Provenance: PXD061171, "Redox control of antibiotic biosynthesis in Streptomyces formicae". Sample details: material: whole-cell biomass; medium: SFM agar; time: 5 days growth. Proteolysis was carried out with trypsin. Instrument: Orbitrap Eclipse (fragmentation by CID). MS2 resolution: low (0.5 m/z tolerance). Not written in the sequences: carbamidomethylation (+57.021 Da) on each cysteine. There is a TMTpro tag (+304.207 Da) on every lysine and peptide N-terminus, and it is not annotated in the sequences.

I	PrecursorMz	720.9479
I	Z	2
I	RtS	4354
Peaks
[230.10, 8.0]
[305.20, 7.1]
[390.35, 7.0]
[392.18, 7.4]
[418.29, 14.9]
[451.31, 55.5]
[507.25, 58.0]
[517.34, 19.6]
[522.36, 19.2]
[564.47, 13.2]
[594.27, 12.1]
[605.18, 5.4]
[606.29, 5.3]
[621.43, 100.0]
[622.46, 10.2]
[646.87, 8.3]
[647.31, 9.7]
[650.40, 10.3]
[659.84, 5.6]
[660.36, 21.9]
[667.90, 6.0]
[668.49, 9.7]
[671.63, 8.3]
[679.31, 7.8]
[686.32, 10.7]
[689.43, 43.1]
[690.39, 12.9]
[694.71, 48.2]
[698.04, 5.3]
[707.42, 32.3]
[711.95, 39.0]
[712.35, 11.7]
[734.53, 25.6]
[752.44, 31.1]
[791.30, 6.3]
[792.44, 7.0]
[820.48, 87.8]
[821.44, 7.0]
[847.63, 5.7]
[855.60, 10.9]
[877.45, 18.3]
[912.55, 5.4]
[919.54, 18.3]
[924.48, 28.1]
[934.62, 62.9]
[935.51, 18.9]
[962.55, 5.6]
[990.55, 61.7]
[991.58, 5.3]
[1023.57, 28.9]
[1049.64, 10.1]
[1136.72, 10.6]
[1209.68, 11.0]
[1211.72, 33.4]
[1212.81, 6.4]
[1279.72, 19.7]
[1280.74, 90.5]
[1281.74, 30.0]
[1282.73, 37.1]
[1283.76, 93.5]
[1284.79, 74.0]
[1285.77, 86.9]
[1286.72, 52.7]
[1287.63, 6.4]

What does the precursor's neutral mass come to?
From (m/z − 1.00728) × 2 we get 1439.881 Da.

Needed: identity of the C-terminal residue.
K = lysine.

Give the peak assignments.
- 392.18: b1
- 451.31: y1
- 507.25: b2
- 564.47: y2
- 594.27: b3
- 621.43: y3
- 622.46: y3 iso1
- 679.31: a4
- 689.43: b4-H2O
- 690.39: b4-H2O iso1
- 707.42: b4
- 711.95: parent-H2O^2
- 734.53: y4
- 792.44: a5
- 820.48: b5
- 821.44: b5 iso1
- 847.63: y5
- 877.45: b6
- 934.62: y6
- 935.51: y6 iso1
- 962.55: a7
- 990.55: b7
- 991.58: b7 iso1
- 1049.64: y7

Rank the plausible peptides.
SDSLIGLK
Probability: 99%

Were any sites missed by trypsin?
None.

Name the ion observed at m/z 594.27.
That peak, m/z 594.27, is b3: the first 3 residues (SDS), charge 1+.